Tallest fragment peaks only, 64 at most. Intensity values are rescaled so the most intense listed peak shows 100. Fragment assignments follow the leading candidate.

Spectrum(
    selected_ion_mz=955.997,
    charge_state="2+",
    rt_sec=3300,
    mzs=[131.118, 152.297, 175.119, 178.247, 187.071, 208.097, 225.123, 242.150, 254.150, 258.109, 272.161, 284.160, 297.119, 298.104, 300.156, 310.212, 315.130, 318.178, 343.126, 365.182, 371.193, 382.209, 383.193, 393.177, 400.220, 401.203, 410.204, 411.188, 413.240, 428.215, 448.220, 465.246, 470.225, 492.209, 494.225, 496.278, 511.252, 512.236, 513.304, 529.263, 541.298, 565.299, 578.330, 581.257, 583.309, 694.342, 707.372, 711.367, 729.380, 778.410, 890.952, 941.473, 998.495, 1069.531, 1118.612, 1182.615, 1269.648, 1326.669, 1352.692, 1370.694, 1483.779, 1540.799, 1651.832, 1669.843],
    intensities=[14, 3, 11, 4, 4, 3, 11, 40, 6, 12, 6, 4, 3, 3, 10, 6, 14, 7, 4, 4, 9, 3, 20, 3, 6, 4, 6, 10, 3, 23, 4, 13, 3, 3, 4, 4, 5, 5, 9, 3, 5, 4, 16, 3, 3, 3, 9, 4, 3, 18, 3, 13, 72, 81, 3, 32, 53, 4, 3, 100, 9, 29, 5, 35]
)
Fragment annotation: 175.119 (y1); 187.071 (internal-EG); 225.123 (b2-NH3); 242.150 (b2); 254.150 (internal-GIT-H2O); 258.109 (internal-QE); 272.161 (internal-GIT); 297.119 (internal-QEG-H2O); 300.156 (internal-EGI); 315.130 (internal-QEG); 318.178 (y2); 371.193 (b3); 400.220 (a4); 401.203 (internal-EGIT); 410.204 (b4-H2O); 411.188 (b4-NH3); 428.215 (b4); 448.220 (y3-NH3); 465.246 (y3); 513.304 (a5); 541.298 (b5); 578.330 (y4); 707.372 (y5); 711.367 (b7-H2O); 729.380 (b7); 778.410 (y6); 941.473 (y7); 998.495 (y8); 1069.531 (y9); 1182.615 (y10); 1269.648 (y11); 1352.692 (y12-H2O); 1370.694 (y12); 1483.779 (y13); 1540.799 (y14); 1651.832 (y15-H2O); 1669.843 (y15)
Peptide call: IQEGITSLAGYAEIFE(+14.02)R [0.90]
Modified residues: methylation on E16
Molecular formula: C86H135N21O28
Calculated mass: 1909.9785 Da
Explained intensity: 85%
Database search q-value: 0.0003
Measured neutral mass: 1909.979 Da

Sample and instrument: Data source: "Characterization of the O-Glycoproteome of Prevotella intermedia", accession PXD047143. The sample was obtained from Prevotella intermedia ATCC 25611 = DSM 20706. Conditions of this sample: strain: ATCC 25611. enzyme=trypsin. Fragment spectra were generated by HCD and measured on Orbitrap Fusion Lumos.